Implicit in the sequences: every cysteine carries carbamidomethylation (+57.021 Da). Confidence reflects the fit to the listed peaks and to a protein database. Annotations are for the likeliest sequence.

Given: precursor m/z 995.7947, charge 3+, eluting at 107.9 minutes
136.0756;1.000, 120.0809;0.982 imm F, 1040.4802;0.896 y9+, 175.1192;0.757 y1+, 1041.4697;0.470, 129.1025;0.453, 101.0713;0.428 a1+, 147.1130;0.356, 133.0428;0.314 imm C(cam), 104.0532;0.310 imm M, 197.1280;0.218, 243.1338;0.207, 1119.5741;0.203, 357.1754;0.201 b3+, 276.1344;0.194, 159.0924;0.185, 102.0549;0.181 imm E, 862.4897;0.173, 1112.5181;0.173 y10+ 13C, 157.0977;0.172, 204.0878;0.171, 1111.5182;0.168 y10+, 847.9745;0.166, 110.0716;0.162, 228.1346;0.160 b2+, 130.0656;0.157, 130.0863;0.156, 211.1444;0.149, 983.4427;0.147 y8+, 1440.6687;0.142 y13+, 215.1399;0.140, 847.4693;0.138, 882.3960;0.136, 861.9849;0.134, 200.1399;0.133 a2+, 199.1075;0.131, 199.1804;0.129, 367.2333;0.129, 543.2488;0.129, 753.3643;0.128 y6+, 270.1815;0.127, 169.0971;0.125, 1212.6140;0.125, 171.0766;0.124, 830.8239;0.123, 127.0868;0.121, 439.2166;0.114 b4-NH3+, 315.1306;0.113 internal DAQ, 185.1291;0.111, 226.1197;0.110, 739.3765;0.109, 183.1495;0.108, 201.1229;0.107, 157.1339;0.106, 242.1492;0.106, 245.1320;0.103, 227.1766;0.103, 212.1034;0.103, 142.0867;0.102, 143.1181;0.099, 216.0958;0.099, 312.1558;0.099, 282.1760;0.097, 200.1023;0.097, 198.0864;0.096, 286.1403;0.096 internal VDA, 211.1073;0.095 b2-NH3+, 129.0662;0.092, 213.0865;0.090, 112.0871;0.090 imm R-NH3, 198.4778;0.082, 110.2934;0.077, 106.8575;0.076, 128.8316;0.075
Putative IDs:
- QVEVDAQQCMLEILDTAGTEQFTAMR at M+1, 35%
- QVEVDAQ[Deamidated]QCMLEILDTAGTEQFTAMR, 25%
- QVEVDAQQ[Deamidated]CMLEILDTAGTEQFTAMR, 25%
Measured neutral mass: 2984.362 Da (M+1 peak)

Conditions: Species of origin: Homo sapiens. Sample details: material: exosomes. Cleaved with trypsin. Precursors were fragmented using HCD.